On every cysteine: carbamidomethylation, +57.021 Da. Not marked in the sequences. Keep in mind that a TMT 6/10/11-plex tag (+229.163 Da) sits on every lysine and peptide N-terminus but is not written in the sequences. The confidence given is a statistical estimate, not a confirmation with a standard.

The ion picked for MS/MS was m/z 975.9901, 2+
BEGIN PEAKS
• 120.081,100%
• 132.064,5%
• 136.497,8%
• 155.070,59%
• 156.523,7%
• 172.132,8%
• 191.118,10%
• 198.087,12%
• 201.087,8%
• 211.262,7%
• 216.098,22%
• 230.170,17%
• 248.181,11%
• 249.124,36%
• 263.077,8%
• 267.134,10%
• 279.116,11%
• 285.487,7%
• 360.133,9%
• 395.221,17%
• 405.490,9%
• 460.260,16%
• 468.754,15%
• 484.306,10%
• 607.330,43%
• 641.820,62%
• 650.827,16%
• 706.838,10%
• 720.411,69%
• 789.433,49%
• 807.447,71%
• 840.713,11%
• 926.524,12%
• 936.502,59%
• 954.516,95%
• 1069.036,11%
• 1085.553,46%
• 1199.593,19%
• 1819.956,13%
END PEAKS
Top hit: TEFLSFMNTELAAFT, firm, 99%
Mods: only the fixed ones | Chemical formula: C87[13C]4H136N17[15N]O27S | Mass error: +0.5 ppm | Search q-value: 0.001 | From protein: Protein S100-A11 (S100A11, P31949) | Residues: 37-51 | Taxon: Homo sapiens | Neutral mass: 1949.966 Da | Cleavage: one end was not made by the enzyme | Order not fixed by the main ion series: T1-E2, T9-A13, F14-T15
Marked peaks: {"immonium F": 120.08, "NT-H2O internal": 198.09, "NT internal": 216.10, "intact tag": 230.17, "y2-H2O": 249.12, "y2": 267.13, "FM internal": 279.12, "b2": 460.26, "b3": 607.33, "b4": 720.41, "b5-H2O": 789.43, "b5": 807.45, "a6": 926.52, "b6-H2O": 936.50, "b6": 954.52, "b7": 1085.55, "b8": 1199.59}

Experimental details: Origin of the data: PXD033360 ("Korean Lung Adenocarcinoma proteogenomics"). In terms of species, the sample is from Homo sapiens. The sample: material: lung tissue; clinical group: never-smoker lung adenocarcinoma without EGFR or ALK alteration; extract: tryptic peptides, high-pH reversed-phase fraction, global proteome; fraction: 14. Digestion protease: trypsin. The instrument was Q Exactive, and the fragmentation method was HCD.